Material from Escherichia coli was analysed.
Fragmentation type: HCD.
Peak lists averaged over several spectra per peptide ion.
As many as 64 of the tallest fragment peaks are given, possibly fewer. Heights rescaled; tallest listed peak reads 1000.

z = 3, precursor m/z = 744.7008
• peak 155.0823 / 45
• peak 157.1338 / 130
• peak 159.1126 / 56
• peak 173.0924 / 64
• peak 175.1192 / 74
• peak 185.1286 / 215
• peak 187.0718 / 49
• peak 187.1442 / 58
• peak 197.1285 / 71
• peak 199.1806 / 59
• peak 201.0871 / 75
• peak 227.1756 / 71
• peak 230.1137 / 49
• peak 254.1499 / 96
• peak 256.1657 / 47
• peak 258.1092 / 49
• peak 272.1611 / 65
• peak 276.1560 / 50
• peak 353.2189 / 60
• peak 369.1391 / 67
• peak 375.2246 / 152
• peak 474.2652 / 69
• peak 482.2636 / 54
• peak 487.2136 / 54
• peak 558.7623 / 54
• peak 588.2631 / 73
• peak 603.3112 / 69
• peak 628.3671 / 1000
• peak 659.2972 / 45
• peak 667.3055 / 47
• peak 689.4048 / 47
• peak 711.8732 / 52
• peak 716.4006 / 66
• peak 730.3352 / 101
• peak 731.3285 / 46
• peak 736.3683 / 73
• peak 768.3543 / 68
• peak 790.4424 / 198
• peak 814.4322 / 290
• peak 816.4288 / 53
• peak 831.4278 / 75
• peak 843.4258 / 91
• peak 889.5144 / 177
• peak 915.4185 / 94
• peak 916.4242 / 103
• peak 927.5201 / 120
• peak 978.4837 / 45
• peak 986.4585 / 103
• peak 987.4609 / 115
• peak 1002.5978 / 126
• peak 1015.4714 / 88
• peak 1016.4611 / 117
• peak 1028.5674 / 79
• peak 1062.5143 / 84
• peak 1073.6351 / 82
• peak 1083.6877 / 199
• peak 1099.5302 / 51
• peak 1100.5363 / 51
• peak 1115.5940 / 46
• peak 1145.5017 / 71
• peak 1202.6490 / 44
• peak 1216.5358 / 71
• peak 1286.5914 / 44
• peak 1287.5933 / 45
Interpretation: IAAGDTSN[Deamidated]LGDTSTLADPGVVEK
Conf.: confident
Molecular formula: C93H154N24O39; Theoretical neutral mass: 2231.0805 Da; Explained intensity: 43%
Identified fragments:
y2	276.1560
y3	375.2246
y6	628.3671
y8	814.4322
y9	927.5201
y10	1028.5674
y11	1115.5940
b2	185.1286
b3	256.1657
b8	731.3285
b11	1016.4611
y17-H2O++	843.4258
a2	157.1338
internal PG	155.0823
internal AD	187.0718
internal PGV	254.1499
internal PGVV	353.2189
internal PGVVE	482.2636